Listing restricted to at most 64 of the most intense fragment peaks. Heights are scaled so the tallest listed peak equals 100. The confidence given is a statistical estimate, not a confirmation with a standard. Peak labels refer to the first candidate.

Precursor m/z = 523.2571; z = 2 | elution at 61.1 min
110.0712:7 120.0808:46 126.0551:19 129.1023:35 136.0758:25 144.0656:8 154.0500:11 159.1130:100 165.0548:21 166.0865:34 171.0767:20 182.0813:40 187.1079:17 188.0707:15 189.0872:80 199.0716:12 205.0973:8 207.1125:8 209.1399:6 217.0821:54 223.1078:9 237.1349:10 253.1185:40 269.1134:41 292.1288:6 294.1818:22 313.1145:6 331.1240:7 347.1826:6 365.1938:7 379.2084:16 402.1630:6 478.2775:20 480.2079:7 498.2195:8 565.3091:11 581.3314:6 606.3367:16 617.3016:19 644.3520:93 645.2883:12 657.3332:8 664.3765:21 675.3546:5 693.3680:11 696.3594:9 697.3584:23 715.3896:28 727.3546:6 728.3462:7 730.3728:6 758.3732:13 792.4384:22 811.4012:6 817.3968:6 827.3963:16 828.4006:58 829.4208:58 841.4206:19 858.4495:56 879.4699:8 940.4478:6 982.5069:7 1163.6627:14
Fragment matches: y1 205.10; y2 292.13; y5 644.35; y6 715.39; b2 217.08; b3 331.12; b4 402.16; b8 841.42; b2-H2O 199.07; b3-H2O 313.11; a2 189.09
Candidate peptides:
1. DTNAPRVSW 0.99
Modified residues: none | Explained intensity: 24% | Cleavages seen: 5 of 8 | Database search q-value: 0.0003 | Precursor neutral mass: 1044.500 Da | Stretches of unproven order: D1-T2, P5-V7
Another precursor seems to contribute: SVIQHVQSF [z=2] - y1 166.09; b2 187.11; y2 253.12; b5 565.31; y5 617.30; b6 664.38; b7 792.44; y7 858.45; b8 879.47

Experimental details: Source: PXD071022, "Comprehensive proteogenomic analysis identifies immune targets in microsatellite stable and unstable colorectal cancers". The sample was taken from Homo sapiens. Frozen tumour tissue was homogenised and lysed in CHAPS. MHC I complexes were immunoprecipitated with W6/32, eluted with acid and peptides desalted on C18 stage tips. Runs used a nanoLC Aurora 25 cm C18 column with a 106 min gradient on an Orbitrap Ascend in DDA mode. The sample: material: primary tumor tissue (large intestine); clinical group: colorectal adenocarcinoma; extract: HLA class I peptides (W6/32 immunoprecipitation). Sample preparation did not include digestion with a protease. Measured on Orbitrap Ascend.